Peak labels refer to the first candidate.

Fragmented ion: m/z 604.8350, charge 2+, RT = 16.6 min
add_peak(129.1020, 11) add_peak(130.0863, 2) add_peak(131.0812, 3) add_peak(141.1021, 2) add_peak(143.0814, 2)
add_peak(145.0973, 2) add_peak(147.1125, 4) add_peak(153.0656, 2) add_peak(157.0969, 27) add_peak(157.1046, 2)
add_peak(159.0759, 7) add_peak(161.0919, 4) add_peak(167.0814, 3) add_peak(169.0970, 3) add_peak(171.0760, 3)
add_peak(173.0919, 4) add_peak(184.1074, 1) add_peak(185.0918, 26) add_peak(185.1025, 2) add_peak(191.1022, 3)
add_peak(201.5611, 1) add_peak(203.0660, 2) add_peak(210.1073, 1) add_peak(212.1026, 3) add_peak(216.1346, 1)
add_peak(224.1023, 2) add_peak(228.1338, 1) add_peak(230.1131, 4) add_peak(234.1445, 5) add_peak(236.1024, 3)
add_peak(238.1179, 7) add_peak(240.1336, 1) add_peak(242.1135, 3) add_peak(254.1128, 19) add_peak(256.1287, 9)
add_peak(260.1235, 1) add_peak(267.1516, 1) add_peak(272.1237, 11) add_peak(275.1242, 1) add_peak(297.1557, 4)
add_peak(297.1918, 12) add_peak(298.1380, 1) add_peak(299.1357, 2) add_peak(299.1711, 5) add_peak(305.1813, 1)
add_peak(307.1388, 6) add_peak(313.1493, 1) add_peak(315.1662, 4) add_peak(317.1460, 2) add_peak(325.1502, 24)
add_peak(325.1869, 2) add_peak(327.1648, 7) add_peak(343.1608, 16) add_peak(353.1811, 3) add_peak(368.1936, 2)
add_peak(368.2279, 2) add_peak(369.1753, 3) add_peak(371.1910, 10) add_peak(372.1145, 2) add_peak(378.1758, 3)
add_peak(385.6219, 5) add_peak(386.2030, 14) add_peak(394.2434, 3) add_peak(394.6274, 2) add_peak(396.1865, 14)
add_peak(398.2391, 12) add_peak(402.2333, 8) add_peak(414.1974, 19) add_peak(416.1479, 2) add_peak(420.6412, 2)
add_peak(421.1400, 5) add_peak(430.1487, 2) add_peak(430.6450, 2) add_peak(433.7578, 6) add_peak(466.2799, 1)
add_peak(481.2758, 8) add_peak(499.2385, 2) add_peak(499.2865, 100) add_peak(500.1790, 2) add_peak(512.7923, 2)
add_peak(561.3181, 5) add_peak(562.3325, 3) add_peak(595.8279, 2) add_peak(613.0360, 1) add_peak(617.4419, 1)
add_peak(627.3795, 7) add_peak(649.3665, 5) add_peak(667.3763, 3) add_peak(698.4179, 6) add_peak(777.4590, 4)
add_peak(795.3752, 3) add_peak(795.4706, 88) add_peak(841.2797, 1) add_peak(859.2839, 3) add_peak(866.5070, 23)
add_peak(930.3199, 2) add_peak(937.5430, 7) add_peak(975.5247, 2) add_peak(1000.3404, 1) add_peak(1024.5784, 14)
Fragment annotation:
y1-H2O: 129.1020
y1-NH3: 130.0863
internal-SA-CO: 131.0812
internal-AP-CO: 141.1021
internal-AA: 143.0814
y1: 147.1125
a2: 157.0969
internal-SA: 159.0759
b2-H2O: 167.0814
internal-AP: 169.0970
b2: 185.0918
internal-SAA-H2O: 212.1026
y2-H2O: 216.1346
internal-SAA: 230.1131
y2: 234.1445
internal-PSA-H2O: 238.1179
internal-AAP: 240.1336
b3-H2O: 254.1128
internal-PSA: 256.1287
b3: 272.1237
internal-PAK: 297.1918
y3: 305.1813
a4: 315.1662
b4-H2O: 325.1502
internal-PSAA: 327.1648
b4: 343.1608
internal-PPAS: 353.1811
internal-APAK: 368.2279
a5: 386.2030
internal-PAKP: 394.2434
b5-H2O: 396.1865
y8 2+: 398.2391
y4: 402.2333
b5: 414.1974
y9 2+: 433.7578
y5-H2O: 481.2758
y5: 499.2865
y11 2+: 512.7923
y12 2+: 561.3181
internal-PAKPPA: 562.3325
parent-H2O 2+: 595.8279
y6: 627.3795
y7: 698.4179
y8-H2O: 777.4590
y8: 795.4706
y9: 866.5070
y10: 937.5430
b11: 975.5247
y11: 1024.5784
Proposed peptide: SPSAAPAKPPASK [firm]
Mods: none
Molecular formula: C53H89N15O17
Theoretical neutral mass: 1207.6561 Da
Mass error: -0.5 ppm
Cleavages seen: 12 of 12
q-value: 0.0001
Measured neutral mass: 1207.655 Da
Order taken from the database: none

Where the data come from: The specimen is from Marchantia polymorpha. The digestion used trypsin. Spectra from Orbitrap Exploris 480, fragmentation method HCD.